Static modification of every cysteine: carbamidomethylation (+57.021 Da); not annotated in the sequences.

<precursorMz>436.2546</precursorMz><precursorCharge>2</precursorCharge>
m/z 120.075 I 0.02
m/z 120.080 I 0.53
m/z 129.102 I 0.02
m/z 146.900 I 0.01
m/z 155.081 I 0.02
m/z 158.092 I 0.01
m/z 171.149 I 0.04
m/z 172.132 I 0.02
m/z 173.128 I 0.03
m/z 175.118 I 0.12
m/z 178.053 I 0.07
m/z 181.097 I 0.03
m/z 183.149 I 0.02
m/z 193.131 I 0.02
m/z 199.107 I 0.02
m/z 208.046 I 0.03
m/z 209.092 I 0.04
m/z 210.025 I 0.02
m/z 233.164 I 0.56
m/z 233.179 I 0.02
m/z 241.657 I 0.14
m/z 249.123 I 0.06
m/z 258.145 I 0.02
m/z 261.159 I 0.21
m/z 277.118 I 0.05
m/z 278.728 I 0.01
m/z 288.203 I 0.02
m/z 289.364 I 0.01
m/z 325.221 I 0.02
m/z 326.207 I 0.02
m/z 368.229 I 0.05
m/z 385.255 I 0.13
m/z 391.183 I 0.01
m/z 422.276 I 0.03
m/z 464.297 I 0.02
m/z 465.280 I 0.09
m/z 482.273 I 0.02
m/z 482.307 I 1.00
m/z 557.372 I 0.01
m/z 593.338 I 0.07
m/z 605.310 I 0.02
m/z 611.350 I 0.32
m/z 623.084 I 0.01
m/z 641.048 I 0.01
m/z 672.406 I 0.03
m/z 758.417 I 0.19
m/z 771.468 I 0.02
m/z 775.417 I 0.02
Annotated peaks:
mz,ion
120.080,immonium F
158.092,y1-NH3
175.118,y1
233.164,a2
241.657,y4^2+
249.123,int FE-CO
261.159,b2
277.118,int FE
288.203,y2
368.229,y3-NH3
385.255,y3
464.297,y4-H2O
465.280,y4-NH3
482.307,y4
593.338,y5-H2O
611.350,y5
758.417,y6
Candidate sequences:
- LFEPPLR (secure)
Modified residues: none | Elemental formula: C42H66N10O10 | Calculated mass: 870.4963 Da | Share of listed intensity explained: 84% | Precursor neutral mass: 870.495 Da | Stretches of unproven order: none

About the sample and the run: Experimental condition: organism: Brassica napus; material: rapeseed protein isolate; extract: alkaline extraction, acid precipitation, soluble at pH 7.2, ultrafiltration 3 kDa. Peptides were produced with trypsin as the protease. Tandem mass spectra were obtained on Orbitrap Exploris 480 by means of HCD fragmentation.